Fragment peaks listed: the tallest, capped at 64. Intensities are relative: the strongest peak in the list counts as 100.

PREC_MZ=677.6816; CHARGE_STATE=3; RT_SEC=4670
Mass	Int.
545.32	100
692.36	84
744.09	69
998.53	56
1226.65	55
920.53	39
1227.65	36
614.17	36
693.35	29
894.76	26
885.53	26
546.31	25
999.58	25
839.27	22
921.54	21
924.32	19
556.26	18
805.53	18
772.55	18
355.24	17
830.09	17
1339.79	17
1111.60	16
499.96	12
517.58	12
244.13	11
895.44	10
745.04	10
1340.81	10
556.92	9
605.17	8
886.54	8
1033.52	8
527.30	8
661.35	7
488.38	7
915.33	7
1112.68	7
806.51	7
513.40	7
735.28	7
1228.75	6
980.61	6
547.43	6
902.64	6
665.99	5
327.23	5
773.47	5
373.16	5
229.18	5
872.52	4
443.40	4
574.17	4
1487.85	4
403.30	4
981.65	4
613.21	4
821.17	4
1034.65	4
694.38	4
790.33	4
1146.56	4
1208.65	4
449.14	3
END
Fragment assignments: y2+ (244.13), b4+ (355.24), y3+ (373.16), y7++ (403.30), b9++ (443.40), y4+ (488.38), b10++ (499.96), b6+ (513.40), y9++ (517.58), y5-H2O+ (527.30), y5+ (545.32), y5+ M+1 (546.31), b11++ (556.26), b12++ (614.17), b13-H2O++ (661.35), y6+ (692.36), y6+ M+1 (693.35), b14++ (744.09), b15++ (772.55), y7+ (805.53), y7+ M+1 (806.51), b16-H2O++ (821.17), b16++ or y15-H2O++ (830.09), y15++ (839.27), b9+ or b17-H2O++ (885.53), b17++ (894.76), y16++ (895.44), y8+ (920.53), y8+ M+1 (921.54), y17++ (924.32), b10+ (998.53), b10+ M+1 (999.58), y9+ (1033.52), y9+ M+1 (1034.65), b11+ (1111.60), b11+ M+1 (1112.68), y10+ (1146.56), b12-H2O+ (1208.65), b12+ (1226.65), b12+ M+1 (1227.65), b13+ (1339.79), b13+ M+1 (1340.81)
Candidate peptides:
- ALGIGTNEEIIDLFGDEPK (confident, 99%)
Elemental formula: C90H143N21O32
Precursor error: +1.1 ppm
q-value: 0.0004
Protein: DNA-directed RNA polymerase subunit beta (rpoB, A0A1M5ZRY5)
Location: 202-220

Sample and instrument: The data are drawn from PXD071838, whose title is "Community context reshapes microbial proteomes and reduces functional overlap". Proteolysis was carried out with trypsin. Fragmentation method: CID. MS2 resolution: low (0.5 m/z tolerance).